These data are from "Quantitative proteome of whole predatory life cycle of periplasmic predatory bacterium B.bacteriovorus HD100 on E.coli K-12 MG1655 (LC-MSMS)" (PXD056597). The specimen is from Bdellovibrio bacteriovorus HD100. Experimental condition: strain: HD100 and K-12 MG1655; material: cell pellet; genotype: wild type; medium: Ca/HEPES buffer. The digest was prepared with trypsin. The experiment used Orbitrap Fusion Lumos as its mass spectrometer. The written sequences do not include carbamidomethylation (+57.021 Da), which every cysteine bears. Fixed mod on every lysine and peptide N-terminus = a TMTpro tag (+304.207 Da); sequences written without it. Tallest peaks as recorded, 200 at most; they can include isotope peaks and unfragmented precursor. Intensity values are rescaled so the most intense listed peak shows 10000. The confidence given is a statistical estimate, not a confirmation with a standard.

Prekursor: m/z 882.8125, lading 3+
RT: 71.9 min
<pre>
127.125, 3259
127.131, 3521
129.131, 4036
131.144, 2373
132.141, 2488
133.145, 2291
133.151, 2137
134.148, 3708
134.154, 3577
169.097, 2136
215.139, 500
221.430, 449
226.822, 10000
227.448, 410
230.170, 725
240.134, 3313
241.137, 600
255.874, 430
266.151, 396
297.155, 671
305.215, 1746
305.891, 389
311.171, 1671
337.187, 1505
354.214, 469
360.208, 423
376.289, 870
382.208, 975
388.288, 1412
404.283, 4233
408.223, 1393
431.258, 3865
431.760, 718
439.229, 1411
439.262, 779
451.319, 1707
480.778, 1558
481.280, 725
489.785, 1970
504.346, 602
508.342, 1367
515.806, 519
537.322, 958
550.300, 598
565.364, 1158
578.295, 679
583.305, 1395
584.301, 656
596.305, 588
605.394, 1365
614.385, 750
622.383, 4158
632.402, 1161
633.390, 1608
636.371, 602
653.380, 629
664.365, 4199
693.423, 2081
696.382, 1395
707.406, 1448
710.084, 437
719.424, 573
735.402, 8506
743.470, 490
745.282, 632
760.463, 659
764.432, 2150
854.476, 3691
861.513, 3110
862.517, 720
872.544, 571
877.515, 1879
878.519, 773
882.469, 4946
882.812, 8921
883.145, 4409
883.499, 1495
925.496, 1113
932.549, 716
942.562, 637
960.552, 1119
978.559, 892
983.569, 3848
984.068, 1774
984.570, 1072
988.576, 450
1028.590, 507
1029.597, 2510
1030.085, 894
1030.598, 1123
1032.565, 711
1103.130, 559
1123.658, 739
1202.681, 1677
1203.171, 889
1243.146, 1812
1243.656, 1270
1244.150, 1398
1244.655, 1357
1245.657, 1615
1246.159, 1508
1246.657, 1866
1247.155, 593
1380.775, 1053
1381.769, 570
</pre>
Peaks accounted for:
451.319	y1 +K
508.342	y2 +G
605.394	y3 +P
1123.658	y7
1380.775	y9 +AW
1032.565	y15^2+
583.305	b2 +YD
696.382	b3 +I
925.496	b5 +TQ
882.812	p^3+
305.215	cleaved tag
127.125	reporter ion
127.131	reporter ion
129.131	reporter ion
131.144	reporter ion
132.141	reporter ion
133.145	reporter ion
133.151	reporter ion
134.148	reporter ion
134.154	reporter ion
883.145	p^3+ 13C
1381.769	y9 13C
Peptide candidates: {"YDITQNQVAWSQFRPGK": 0.90}
Formula: C108[13C]14H186N28[15N]4O33
Share of listed intensity explained: 30%
Source protein: FecR protein domain-containing protein (Bd2405, Q6MKI5)
Residues: 472-488
Protein's organism: Bdellovibrio bacteriovorus
Measured neutral mass: 2645.416 Da
Order not shown by the fragments: Y1-D2, T4-Q5, N6-V8, A9-W10, S11-R14